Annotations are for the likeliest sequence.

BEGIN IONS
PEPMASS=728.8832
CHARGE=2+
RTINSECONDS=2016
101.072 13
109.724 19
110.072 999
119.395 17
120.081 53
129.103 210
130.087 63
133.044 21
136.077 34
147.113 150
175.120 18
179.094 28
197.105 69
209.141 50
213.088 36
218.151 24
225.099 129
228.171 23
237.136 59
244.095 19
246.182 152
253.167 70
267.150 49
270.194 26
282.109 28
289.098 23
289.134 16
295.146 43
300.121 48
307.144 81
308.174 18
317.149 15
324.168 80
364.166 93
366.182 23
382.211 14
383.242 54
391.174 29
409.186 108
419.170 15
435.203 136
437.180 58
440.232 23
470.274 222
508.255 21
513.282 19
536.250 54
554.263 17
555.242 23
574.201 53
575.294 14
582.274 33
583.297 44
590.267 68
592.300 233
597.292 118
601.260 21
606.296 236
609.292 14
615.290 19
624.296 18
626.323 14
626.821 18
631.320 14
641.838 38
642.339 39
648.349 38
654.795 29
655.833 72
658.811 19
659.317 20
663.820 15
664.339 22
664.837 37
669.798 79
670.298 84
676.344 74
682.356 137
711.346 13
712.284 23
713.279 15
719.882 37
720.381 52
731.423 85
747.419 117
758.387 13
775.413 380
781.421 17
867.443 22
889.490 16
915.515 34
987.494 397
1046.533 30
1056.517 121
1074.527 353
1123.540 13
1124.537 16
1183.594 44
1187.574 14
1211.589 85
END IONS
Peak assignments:
110.072 H immonium
129.103 y1-H2O
130.087 y1-NH3
136.077 Y immonium
147.113 y1
197.105 int SH-CO
209.141 int HV-CO
213.088 int PD
225.099 int SH
228.171 y2-H2O
237.136 int HV
244.095 int EN
246.182 y2
253.167 b2-NH3
270.194 b2
282.109 int PDS-H2O
300.121 int PDS
324.168 int SHV
382.211 b3-NH3
383.242 y3
437.180 int PDSH
470.274 y4
513.282 b4
536.250 int PDSHV
597.292 b10-H2O^2
606.296 b10^2
648.349 a5
655.833 b11^2
659.317 b5-NH3
664.339 y6-H2O
676.344 b5
682.356 y6
719.882 p-H2O^2
720.381 p-H2O^2 isotope
747.419 a6
758.387 b6-NH3
775.413 b6
781.421 y7
987.494 b8
1046.533 a9
1056.517 b9-H2O
1074.527 b9
1183.594 a10
1187.574 y10
1211.589 b10
Sequences that fit:
#1 LRENYVPDSHVK - 0.99
Mass error: +3.3 ppm | Matched intensity: 71% | Bonds covered: 8 of 11 | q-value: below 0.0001 | From protein: MICOS complex subunit MIC12 (CAALFM_CR07370WA, Q59RQ1) | Position in protein: 55-66 | Protein's organism: Candida albicans | Neutral mass: 1455.752 Da | Residues the ladder does not order: L1-R2, E3-N4, P7-D8

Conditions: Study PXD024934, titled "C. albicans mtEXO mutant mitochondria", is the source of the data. The sample originates from Candida albicans. Conditions of this sample: material: isolated mitochondria; extract: FASP trypsin digest. The protein sample was treated with trypsin for digestion. Spectra were acquired by HCD fragmentation; the instrument was LTQ Orbitrap Elite.